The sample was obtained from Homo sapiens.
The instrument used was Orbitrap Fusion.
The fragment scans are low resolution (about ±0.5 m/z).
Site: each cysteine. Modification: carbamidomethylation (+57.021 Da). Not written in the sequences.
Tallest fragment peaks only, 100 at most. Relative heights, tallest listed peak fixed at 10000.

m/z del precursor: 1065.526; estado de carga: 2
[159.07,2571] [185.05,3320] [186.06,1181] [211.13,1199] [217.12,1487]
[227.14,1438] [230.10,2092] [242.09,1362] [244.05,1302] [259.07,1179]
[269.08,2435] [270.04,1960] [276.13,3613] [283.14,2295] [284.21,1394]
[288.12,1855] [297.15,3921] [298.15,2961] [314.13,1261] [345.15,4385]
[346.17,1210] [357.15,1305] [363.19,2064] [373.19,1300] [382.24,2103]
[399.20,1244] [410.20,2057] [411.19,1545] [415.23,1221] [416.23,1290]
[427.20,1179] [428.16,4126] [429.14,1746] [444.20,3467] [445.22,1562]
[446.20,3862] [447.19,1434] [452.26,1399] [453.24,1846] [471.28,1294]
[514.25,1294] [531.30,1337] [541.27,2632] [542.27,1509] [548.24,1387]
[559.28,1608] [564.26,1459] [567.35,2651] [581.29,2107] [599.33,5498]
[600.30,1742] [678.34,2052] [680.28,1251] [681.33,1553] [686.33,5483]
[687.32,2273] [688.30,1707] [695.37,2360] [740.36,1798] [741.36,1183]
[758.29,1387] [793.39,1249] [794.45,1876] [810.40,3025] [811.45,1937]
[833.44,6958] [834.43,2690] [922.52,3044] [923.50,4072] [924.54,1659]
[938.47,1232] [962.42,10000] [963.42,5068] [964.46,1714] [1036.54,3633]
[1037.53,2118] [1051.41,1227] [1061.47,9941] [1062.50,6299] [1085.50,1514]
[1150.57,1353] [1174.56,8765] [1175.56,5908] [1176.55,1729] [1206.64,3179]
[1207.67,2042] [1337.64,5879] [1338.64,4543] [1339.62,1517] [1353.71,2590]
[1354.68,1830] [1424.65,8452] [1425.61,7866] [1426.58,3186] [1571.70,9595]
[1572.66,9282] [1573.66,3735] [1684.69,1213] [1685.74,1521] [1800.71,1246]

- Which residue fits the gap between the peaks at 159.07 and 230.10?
  The two peaks differ by 71.03; this matches alanine (A), residue mass 71.04.

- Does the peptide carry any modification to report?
  Yes, list a heavy SILAC label on R19.

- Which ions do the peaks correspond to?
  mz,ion
185.05,y1
415.23,y3
599.33,y5
686.33,y6
833.44,y7
962.42,y8
1061.47,y9
1174.56,y10
1337.64,y11
1424.65,y12
1571.70,y13
1684.69,y14
159.07,b2
230.10,b3
446.20,b5
559.28,b6
793.39,b8
581.29,y5-H2O
428.16,b5-H2O
541.27,b6-H2O
938.47,b9-H2O
1051.41,b10-H2O
1150.57,b11-H2O
678.34,a7
531.30,y9++ or a6
447.19,b5 13C
600.30,y5 13C
687.32,y6 13C
834.43,y7 13C
963.42,y8 13C
1062.50,y9 13C
1175.56,y10 13C
1338.64,y11 13C
1425.61,y12 13C
1572.66,y13 13C
1685.74,y14 13C

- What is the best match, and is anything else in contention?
  SAATDIFSYLVEFSPSMVR[Label:13C(6)15N(4)]
Chance of being right: 99%

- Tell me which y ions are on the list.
  y1, y3, y5, y6, y7, y8, y9, y10, y11, y12, y13 and y14.